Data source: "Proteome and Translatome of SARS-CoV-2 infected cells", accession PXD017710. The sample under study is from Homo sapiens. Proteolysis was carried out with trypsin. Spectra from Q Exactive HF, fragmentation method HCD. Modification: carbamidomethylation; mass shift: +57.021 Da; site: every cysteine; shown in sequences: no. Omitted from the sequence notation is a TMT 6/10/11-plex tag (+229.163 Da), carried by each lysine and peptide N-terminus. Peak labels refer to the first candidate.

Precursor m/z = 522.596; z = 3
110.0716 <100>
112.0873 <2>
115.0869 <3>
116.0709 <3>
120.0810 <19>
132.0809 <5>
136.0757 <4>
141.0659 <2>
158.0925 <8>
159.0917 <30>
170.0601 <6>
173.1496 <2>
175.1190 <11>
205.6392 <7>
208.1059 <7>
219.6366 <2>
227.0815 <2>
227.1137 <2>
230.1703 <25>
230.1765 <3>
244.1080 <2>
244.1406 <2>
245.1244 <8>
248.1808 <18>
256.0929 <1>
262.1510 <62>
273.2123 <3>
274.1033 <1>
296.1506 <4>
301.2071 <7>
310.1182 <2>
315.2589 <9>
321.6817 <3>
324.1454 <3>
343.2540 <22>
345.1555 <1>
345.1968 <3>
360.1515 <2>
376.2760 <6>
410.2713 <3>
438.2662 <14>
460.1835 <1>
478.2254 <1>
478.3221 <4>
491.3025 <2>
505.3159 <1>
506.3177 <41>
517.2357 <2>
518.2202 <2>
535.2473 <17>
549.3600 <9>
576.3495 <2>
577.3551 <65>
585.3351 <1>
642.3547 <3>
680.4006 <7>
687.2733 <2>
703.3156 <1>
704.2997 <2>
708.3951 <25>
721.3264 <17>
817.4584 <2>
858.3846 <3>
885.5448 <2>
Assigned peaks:
175.1190  y1 +R
262.1510  y2 +S
478.2254  y4 +TD
535.2473  y5 +G
721.3264  y6 +W
858.3846  y7 +H
343.2540  b1 +I
506.3177  b2 +Y
577.3551  b3 +A
708.3951  b4 +M
158.0925  y1-NH3
244.1406  y2-H2O
245.1244  y2-NH3
360.1515  y3-NH3
517.2357  y5-H2O
518.2202  y5-NH3
703.3156  y6-H2O
704.2997  y6-NH3
315.2589  a1
478.3221  a2
549.3600  a3
680.4006  a4
244.1080  internal WG
256.0929  internal GTD-H2O
274.1033  internal GTD
296.1506  internal HW-CO
324.1454  internal HW
345.1555  internal WGT
460.1835  internal WGTD
110.0716  imm. H
112.0873  imm. R-NH3
136.0757  imm. Y
159.0917  imm. W
230.1703  whole tag
Peptide call: IYAMHWGTDSR, 0.99
Calculated mass: 1564.7659 Da | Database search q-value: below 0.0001 | Measured neutral mass: 1564.766 Da | Order not fixed by the main ion series: T8-D9